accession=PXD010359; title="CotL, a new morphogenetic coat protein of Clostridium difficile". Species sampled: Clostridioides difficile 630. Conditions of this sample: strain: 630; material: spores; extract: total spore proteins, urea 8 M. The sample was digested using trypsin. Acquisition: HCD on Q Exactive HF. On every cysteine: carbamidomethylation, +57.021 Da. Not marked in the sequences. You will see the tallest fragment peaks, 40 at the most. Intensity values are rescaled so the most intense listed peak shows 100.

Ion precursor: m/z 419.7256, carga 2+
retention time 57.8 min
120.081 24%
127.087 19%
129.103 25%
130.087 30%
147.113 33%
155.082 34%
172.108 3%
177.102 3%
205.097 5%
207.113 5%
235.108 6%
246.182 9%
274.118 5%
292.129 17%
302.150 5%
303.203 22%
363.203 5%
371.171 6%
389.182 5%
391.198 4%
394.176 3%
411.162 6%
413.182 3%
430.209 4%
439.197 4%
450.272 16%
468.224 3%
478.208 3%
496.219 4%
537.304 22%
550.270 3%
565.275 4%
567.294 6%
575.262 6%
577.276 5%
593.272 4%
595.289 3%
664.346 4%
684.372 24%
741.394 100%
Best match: PGFSFGVK (very strong)
PTMs: none; Explained intensity: 89%; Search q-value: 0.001; From protein: Butyryl-CoA dehydrogenase (bcd2, Q18AQ1); Protein's organism: Clostridioides difficile; Neutral mass: 837.437 Da; Cleavage: one end was not made by the enzyme; Order not shown by the fragments: none
Peaks accounted for:
| m/z | ion |
|---|---|
| 741.394 | y7 |
| 155.082 | b2 |
| 147.113 | y1 |
| 130.087 | y1-NH3 |
| 129.103 | y1-H2O |
| 120.081 | imm. F |
| 684.372 | y6 |
| 303.203 | y3 |
| 537.304 | y5 |
| 127.087 | a2 |
| 292.129 | int. GFS |
| 450.272 | y4 |
| 246.182 | y2 |
| 235.108 | int. FS |
| 575.262 | b6-H2O |
| 371.171 | b4-H2O |
| 302.150 | b3 |
| 389.182 | b4 |
| 207.113 | int. FS-CO |
| 274.118 | int. GFS-H2O |
| 205.097 | int. GF |
| 439.197 | int. GFSF |
| 593.272 | b6 |
| 391.198 | int. SFGV |
| 565.275 | a6 |
| 177.102 | int. GF-CO |